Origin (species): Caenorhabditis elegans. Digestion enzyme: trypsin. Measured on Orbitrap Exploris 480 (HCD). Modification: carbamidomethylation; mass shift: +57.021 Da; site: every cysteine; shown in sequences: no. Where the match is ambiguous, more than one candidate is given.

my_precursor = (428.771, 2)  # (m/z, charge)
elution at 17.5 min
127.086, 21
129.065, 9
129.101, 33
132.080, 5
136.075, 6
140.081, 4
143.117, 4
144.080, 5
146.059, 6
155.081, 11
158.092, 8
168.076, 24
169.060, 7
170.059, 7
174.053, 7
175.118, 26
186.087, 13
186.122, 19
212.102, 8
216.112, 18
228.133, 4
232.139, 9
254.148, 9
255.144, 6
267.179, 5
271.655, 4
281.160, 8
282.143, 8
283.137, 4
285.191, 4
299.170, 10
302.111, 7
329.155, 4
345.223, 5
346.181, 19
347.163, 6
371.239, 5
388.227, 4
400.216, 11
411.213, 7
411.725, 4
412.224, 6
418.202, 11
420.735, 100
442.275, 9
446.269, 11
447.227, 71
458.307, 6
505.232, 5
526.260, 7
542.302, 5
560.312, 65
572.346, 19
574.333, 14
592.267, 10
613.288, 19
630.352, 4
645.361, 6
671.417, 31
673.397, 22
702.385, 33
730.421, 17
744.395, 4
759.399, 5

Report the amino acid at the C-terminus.
R, that is, arginine.

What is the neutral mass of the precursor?
M = (m/z − 1.00728) × 2 = 855.527 Da.

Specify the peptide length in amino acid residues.
8 residues in total.

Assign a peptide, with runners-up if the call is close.
GKVNLIGR
Certainty: near certain, 99%
Other possibilities: none in contention

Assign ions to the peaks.
y1-NH3 = 158.092; y1 = 175.118; b2 = 186.122; y2 = 232.139; b3-H2O = 267.179; b3 = 285.191; y3 = 345.223; y4 = 458.307; y5 = 572.346; y6 = 671.417